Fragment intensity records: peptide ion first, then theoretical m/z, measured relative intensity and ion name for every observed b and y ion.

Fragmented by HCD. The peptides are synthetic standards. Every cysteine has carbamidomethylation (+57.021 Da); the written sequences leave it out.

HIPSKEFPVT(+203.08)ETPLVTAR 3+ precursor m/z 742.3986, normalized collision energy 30
886.499=1000 = y8
251.150=620 = b2
656.409=180 = y6
757.457=90 = y7
839.441=70 = b7
347.204=40 = y3
175.119=20 = y1
246.156=20 = y2
328.708=20 = y6++
518.285=20 = b9++
988.023=20 = y16++
379.232=10 = y7++
420.224=10 = b7++
692.373=10 = b6
767.412=10 = y12++
1386.747=10 = y11

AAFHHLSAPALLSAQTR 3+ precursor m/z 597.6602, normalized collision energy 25
562.294=1000 = y5
502.259=800 = b10++
558.801=560 = b11++
675.378=510 = y6
478.780=330 = y9++
475.262=250 = y4
835.421=220 = b8
615.343=170 = b12++
788.462=160 = y7
466.741=150 = b9++
1003.511=140 = b10
418.214=110 = b8++
1116.595=110 = b11
338.193=80 = y6++
404.225=80 = y3
859.500=80 = y8
658.859=50 = b13++
764.384=50 = b7
956.552=50 = y9
382.696=40 = b7++
677.352=40 = b6
276.167=30 = y2
514.298=30 = y10++
175.119=20 = y1
394.735=20 = y7++
564.268=20 = b5
281.651=10 = y5++
427.209=10 = b4

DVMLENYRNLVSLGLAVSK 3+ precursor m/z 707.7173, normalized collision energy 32
774.472=1000 = y8
888.504=1000 = y16++
954.025=966 = y17++
215.103=955 = b2
831.962=809 = y15++
346.143=551 = b3
574.356=528 = y6
234.145=416 = y2
767.441=382 = y14++
873.540=259 = y9
404.250=247 = y4
1135.520=225 = b9
1248.604=225 = b10
333.213=214 = y3
624.806=169 = b10++
687.440=135 = y7
459.227=101 = b4
710.420=101 = y13++
147.113=90 = y1
568.264=90 = b9++
517.334=79 = y5
628.888=67 = y12++
1021.477=22 = b8
1100.667=22 = y11
1347.673=22 = b11

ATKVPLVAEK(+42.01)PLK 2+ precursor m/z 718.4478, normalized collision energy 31
1036.640=1000 = y9
400.255=380 = b4
301.187=110 = b3
1135.708=90 = y10
527.355=70 = y4
727.435=70 = y6
826.503=60 = y7
357.250=50 = y3
518.824=40 = y9++
656.398=30 = y5
939.587=30 = y8
147.113=20 = y1

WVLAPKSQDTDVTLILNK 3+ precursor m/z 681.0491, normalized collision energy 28
786.436=1000 = y14++
878.496=946 = y16++
286.155=478 = b2
821.954=359 = y15++
701.456=185 = y6
928.030=185 = y17++
374.240=174 = y3
261.156=163 = y2
399.239=109 = b3
487.324=109 = y4
800.524=109 = y7
1346.716=98 = y12
600.408=87 = y5
777.912=76 = b14++
915.551=65 = y8
147.113=54 = y1
737.909=54 = y13++
1016.599=54 = y9
470.276=43 = b4
621.312=43 = b11++
1131.626=43 = y10
1241.616=43 = b11
721.370=22 = b13++
1025.542=22 = b9
1259.684=22 = y11
670.846=11 = b12++
1571.864=11 = y14

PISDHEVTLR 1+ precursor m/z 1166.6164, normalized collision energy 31
754.421=1000 = y6
679.305=200 = b6
778.373=200 = b7
488.319=120 = y4
175.119=90 = y1
879.421=90 = b8
992.505=70 = b9
550.262=60 = b5
389.251=30 = y3
617.362=30 = y5
869.448=30 = y7
413.203=20 = b4
956.480=20 = y8
288.203=10 = y2

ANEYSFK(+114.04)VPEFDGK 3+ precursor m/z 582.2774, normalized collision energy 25
692.325=1000 = y6
346.666=390 = y6++
954.432=120 = b7
791.393=110 = y7
186.087=100 = b2
315.130=90 = b3
780.372=80 = y12++
1053.500=80 = b8
715.851=70 = y11++
466.230=60 = y4
204.134=50 = y2
634.320=50 = y10++
477.719=40 = b7++
590.803=40 = y9++
595.272=40 = y5
712.294=40 = b6
478.193=30 = b4
517.269=30 = y8++
565.225=30 = b5
640.301=30 = b10++
771.349=30 = b12++
147.113=20 = y1
319.161=20 = y3
396.200=20 = y7++
837.394=20 = y13++
1033.531=20 = y8

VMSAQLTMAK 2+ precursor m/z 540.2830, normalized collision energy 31
849.450=1000 = y8
691.381=200 = y6
231.116=190 = b2
980.490=180 = y9
762.418=170 = y7
563.322=160 = y5
450.238=130 = y4
147.113=90 = y1
490.749=80 = y9++
318.148=60 = b3
349.190=60 = y3
218.150=50 = y2

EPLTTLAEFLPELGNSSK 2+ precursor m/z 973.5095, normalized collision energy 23
831.421=1000 = y8
944.505=320 = y9
1291.653=320 = y12
1091.573=270 = y10
1220.616=260 = y11
1115.598=250 = b10
655.366=130 = b6
1002.514=130 = b9
855.446=120 = b8
492.241=110 = y5
726.403=110 = b7
1404.737=80 = y13
605.325=70 = y6
1505.785=50 = y14
542.282=40 = b5
321.177=30 = y3
441.234=30 = b4
803.920=30 = y15++
234.145=20 = y2
340.187=20 = b3
435.220=20 = y4
734.368=20 = y7
908.988=20 = y17++
1606.832=20 = y15
147.113=10 = y1
753.396=10 = y14++
1341.694=10 = b12
1454.778=10 = b13

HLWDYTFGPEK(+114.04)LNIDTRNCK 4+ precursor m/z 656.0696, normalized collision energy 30
829.918=1000 = y13++
801.407=720 = y12++
534.607=570 = y12+++
339.671=510 = y5++
903.452=480 = y14++
553.614=410 = y13+++
816.367=350 = b6
552.257=330 = b4
715.320=330 = b5
251.150=310 = b2
688.359=210 = y10++
793.362=190 = y6
1020.457=180 = b8
602.637=160 = y14+++
678.335=160 = y5
567.290=120 = y9++
752.880=110 = y11++
953.976=110 = y15++
963.436=80 = b7
510.748=70 = y8++
1133.573=70 = y9
408.687=60 = b6++
906.446=60 = y7
147.113=50 = y1
1035.507=50 = y16++
437.230=40 = b3
453.727=30 = y7++
791.043=30 = y18+++
1093.021=30 = y17++
307.143=20 = y2
397.185=20 = y6++
577.287=20 = y4
610.305=20 = b14+++
690.674=10 = y16+++

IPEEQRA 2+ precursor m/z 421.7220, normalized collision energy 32
365.180=1000 = y6++
632.300=730 = y5
729.353=610 = y6
503.257=380 = y4
374.215=160 = y3
211.144=20 = b2
246.156=20 = y2